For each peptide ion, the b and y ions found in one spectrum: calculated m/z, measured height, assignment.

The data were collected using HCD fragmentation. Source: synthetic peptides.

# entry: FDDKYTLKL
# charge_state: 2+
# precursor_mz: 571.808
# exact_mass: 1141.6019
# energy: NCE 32
m/z (Th);relative abundance;assignment
132.102;350;y1
260.197;1000;y2
263.103;470;b2
373.281;120;y3
378.130;210;b3
383.247;80;y6²⁺
440.761;430;y7²⁺
474.329;210;y4
498.274;290;y8²⁺
506.225;180;b4
637.392;360;y5
669.288;350;b5
765.487;210;y6
770.336;520;b6
880.514;380;y7
883.420;830;b7
995.541;390;y8
1011.515;80;b8

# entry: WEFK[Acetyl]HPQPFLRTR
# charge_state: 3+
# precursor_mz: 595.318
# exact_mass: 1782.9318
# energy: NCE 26
m/z (Th);relative abundance;assignment
175.119;20;y1
316.129;170;b2
395.240;50;y6²⁺
463.198;20;b3
507.796;640;y8²⁺
576.325;490;y9²⁺
633.303;40;b4
661.378;280;y10²⁺
734.912;1000;y11²⁺
770.362;70;b5
789.473;40;y6
799.434;460;y12²⁺

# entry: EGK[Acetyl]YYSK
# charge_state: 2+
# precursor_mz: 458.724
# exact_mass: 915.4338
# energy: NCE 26
m/z (Th);relative abundance;assignment
147.113;250;y1
187.071;10;b2
234.145;810;y2
357.177;70;b3
365.692;180;y5²⁺
394.203;60;y6²⁺
397.208;950;y3
560.271;1000;y4
730.377;90;y5
787.398;80;y6

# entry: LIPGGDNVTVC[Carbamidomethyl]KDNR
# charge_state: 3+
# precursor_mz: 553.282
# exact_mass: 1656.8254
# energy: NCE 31
m/z (Th);relative abundance;assignment
175.119;11;y1
227.175;115;b2
289.162;218;y2
346.661;23;y5²⁺
396.195;23;y6²⁺
404.189;57;y3
446.719;57;y7²⁺
496.253;23;y8²⁺
532.284;57;y4
553.275;184;y9²⁺
610.788;23;y10²⁺
639.299;149;y11²⁺
667.810;437;y12²⁺
692.314;207;y5
716.336;1000;y13²⁺
791.383;126;y6
892.431;218;y7
991.499;23;y8
1105.542;46;y9
1334.612;23;y12

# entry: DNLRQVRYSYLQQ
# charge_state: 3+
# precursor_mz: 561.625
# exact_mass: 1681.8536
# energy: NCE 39
m/z (Th);relative abundance;assignment
147.076;885;y1
230.077;146;b2
275.135;31;y2
343.161;21;b3
441.749;188;b7²⁺
499.262;62;b4
523.281;52;b8²⁺
566.797;625;b9²⁺
627.321;31;b5
648.328;1000;b10²⁺
704.870;438;b11²⁺
726.389;52;b6
727.399;21;y11²⁺
768.900;240;b12²⁺
882.490;31;b7
1132.586;21;b9
1295.649;31;b10

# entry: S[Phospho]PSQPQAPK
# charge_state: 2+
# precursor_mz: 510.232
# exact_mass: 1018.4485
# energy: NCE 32
m/z (Th);relative abundance;assignment
147.113;60;y1
244.166;510;y2
265.058;90;b2
270.661;10;y5²⁺
315.203;210;y3
352.090;20;b3
426.732;150;y8²⁺
443.261;50;y4
480.149;20;b4
540.314;1000;y5
668.373;240;y6
755.405;120;y7
852.457;30;y8

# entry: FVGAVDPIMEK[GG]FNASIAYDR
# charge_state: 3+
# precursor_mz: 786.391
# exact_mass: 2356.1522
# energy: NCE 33
m/z (Th);relative abundance;assignment
175.119;340;y1
247.144;530;b2
290.146;120;y2
304.166;520;b3
375.203;250;b4
453.209;250;y3
474.271;60;b5
524.246;520;y4
589.298;80;b6
637.330;250;y5
649.828;80;y10²⁺
686.351;40;b7
714.349;60;y11²⁺
724.362;610;y6
779.870;170;y12²⁺
795.400;400;y7
799.435;30;b8
836.412;40;y13²⁺
884.938;730;y14²⁺
909.442;730;y8
930.475;230;b9
942.451;180;y15²⁺
1027.504;40;y17²⁺
1056.015;160;y18²⁺
1056.511;1000;y9
1298.649;410;y10
1427.691;410;y11
1558.732;460;y12
1671.816;70;y13
1768.869;130;y14

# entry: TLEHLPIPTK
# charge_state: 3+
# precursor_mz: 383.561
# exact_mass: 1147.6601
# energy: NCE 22
m/z (Th);relative abundance;assignment
147.113;120;y1
173.110;90;y3²⁺
215.139;170;b2
241.124;30;b4²⁺
248.160;60;y2
278.179;260;y5²⁺
297.666;100;b5²⁺
334.721;30;y6²⁺
345.213;1000;y3
346.192;180;b6²⁺
402.734;40;b7²⁺
403.250;130;y7²⁺
451.261;10;b8²⁺
458.297;60;y4
467.771;750;y8²⁺
481.241;310;b4
524.313;490;y9²⁺
555.350;550;y5
594.325;240;b5
668.434;110;y6
691.377;120;b6
804.461;50;b7

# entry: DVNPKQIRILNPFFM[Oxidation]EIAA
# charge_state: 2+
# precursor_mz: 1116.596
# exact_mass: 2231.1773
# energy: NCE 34
m/z (Th);relative abundance;assignment
161.092;90;y2
215.103;470;b2
274.176;50;y3
329.146;410;b3
403.219;20;y4
426.198;60;b4
550.254;40;y5
554.293;30;b5
646.378;470;b11²⁺
682.352;170;b6
694.904;240;b12²⁺
768.438;580;b13²⁺
795.436;110;b7
841.972;480;b14²⁺
915.490;490;b15²⁺
941.444;130;y8
951.537;180;b8
952.527;60;y16²⁺
980.011;880;b16²⁺
1064.621;120;b9
1072.072;40;b18²⁺
1177.705;420;b10
1291.748;1000;b11
1437.756;40;y12
1535.869;60;b13

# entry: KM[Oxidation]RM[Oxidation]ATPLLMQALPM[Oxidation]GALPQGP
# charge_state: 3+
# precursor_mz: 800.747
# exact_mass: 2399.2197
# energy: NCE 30
m/z (Th);relative abundance;assignment
116.071;250;y1
173.092;450;y2
301.151;60;y3
398.203;1000;y4
481.252;20;b8²⁺
511.287;60;y5
537.794;40;b9²⁺
603.314;50;b10²⁺
667.343;60;b11²⁺
702.862;130;b12²⁺
751.359;30;b6
759.404;240;b13²⁺
881.448;70;b15²⁺
883.434;80;y9
909.958;30;b16²⁺
945.477;140;b17²⁺
961.496;40;b8
1002.019;280;b18²⁺
1114.575;30;b20²⁺
1205.620;20;b10
1517.800;130;b13